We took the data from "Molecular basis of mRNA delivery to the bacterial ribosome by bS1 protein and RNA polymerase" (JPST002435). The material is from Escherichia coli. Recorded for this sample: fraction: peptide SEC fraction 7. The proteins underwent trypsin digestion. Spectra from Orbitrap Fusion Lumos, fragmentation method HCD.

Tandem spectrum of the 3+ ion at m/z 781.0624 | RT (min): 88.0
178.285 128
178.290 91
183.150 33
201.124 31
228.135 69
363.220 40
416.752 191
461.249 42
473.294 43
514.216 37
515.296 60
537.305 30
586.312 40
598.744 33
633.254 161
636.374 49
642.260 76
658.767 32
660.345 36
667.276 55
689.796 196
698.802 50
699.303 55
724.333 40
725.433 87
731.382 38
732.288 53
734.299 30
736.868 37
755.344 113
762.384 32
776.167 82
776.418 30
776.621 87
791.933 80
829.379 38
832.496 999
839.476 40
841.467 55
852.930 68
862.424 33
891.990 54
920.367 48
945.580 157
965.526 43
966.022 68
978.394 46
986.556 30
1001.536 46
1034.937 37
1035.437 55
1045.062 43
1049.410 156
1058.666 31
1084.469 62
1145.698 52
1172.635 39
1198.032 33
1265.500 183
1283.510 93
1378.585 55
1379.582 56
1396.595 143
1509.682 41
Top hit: PTEGEYNEEFSLLPVVNYLK (prob. 0.90)
Modifications: none
Molecular formula: C108H161N23O35
Theoretical neutral mass: 2340.1525 Da
Share of listed intensity explained: 47%
Bond coverage: 9 of 19
From protein: Phosphoglycerate kinase (pgk, Q8XD03)
Residues: 63-82
Order not shown by the fragments: P1-E5, Y6-E8, P14-V15, N17-K20
Ions assigned:
ion	m/z
y4	537.31
y5	636.37
y7	832.50
y7^2+	416.75
y8	945.58
y8^2+	473.29
y9	1058.67
y10	1145.70
b5	514.22
b8	920.37
b9	1049.41
b11	1283.51
b12	1396.60
b13	1509.68
b11-H2O	1265.50
b12-H2O	1378.59
int. SL	201.12
b12-H2O isotope	1379.58